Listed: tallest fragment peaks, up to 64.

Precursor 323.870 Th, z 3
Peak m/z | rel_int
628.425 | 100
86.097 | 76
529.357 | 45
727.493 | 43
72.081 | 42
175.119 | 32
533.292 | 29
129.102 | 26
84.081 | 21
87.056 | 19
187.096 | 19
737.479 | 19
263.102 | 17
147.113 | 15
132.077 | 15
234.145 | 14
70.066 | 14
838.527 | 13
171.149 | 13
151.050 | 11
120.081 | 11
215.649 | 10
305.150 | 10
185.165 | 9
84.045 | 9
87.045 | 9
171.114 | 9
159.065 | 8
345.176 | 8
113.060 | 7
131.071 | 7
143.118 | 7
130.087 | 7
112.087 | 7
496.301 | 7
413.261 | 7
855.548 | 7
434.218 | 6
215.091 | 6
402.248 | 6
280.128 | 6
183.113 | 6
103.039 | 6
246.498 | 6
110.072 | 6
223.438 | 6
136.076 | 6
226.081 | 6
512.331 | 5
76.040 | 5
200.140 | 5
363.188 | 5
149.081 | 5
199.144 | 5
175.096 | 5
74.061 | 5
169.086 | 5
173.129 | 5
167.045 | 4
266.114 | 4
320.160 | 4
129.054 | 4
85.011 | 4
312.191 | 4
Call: NQVVVVRR
Probability: 0.99
Alternatives: nothing close
Modified residues: none; Elemental formula: C41H76N16O11; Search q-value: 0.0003; Protein: Putative proline--tRNA ligase YHR020W (YHR020W, P38708); Species: Saccharomyces cerevisiae; Precursor neutral mass: 968.588 Da; Residues the ladder does not order: V6-R7
Fragment assignments:
- y5, 628.43
- y4, 529.36
- y6, 727.49
- immonium V, 72.08
- y1, 175.12
- a1, 87.06
- y7-NH3, 838.53
- y3++, 215.65
- immonium Q-NH3, 84.05
- immonium R-NH3, 112.09
- y3-NH3, 413.26
- y7, 855.55
- b2-NH3, 226.08
- y4-NH3, 512.33

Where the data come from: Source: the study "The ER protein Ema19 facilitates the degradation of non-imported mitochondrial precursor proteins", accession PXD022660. Species in the dataset: Chlamydomonas reinhardtii and Saccharomyces cerevisiae. The proteins had been digested by trypsin. Instrument for these spectra: Q Exactive HF. Fragment peaks have been charge-reduced to 1+ wherever their charge could be determined.